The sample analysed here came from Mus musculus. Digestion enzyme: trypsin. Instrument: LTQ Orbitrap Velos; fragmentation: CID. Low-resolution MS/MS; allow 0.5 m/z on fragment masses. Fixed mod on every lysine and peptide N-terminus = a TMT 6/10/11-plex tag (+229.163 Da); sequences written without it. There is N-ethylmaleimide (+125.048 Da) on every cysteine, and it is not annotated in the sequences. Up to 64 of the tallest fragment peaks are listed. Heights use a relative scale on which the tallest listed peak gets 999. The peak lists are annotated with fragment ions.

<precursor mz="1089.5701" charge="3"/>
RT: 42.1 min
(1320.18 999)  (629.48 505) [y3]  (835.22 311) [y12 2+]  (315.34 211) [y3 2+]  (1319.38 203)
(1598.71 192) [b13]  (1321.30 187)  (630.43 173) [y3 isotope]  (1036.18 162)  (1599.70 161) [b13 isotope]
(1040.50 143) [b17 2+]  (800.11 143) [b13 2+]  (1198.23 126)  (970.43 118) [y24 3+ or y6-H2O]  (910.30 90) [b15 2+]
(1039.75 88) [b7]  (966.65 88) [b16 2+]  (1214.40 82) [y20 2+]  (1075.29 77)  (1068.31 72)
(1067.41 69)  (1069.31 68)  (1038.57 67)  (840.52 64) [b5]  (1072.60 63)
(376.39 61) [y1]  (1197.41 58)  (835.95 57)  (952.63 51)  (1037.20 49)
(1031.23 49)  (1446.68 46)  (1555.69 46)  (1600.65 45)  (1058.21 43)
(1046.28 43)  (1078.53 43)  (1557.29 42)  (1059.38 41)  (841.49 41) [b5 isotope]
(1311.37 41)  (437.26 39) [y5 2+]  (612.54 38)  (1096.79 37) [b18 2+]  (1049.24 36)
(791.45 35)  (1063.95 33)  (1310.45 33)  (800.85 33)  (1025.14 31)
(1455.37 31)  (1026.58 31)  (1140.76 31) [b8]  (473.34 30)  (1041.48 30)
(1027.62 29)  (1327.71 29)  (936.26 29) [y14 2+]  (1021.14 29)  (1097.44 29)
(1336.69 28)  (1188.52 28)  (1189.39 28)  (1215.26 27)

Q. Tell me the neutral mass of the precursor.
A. With 1.00728 as the proton mass, (m/z − 1.00728) × 3 = 3265.688 Da.

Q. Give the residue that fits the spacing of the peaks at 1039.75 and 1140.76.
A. With a residue mass of 101.05, threonine (T) matches the gap of 101.01.

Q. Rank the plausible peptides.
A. ERVPEAQTGQASDYGLFLSDEDPRK [firm, 99%]

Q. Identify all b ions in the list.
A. b5, b7, b8, b13, b15, b16, b17 and b18.

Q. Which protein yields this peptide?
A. Talin-2 (Tln2, Q71LX4), residues 36 to 60.

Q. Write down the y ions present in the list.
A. y1, y3, y5, y12, y14 and y20.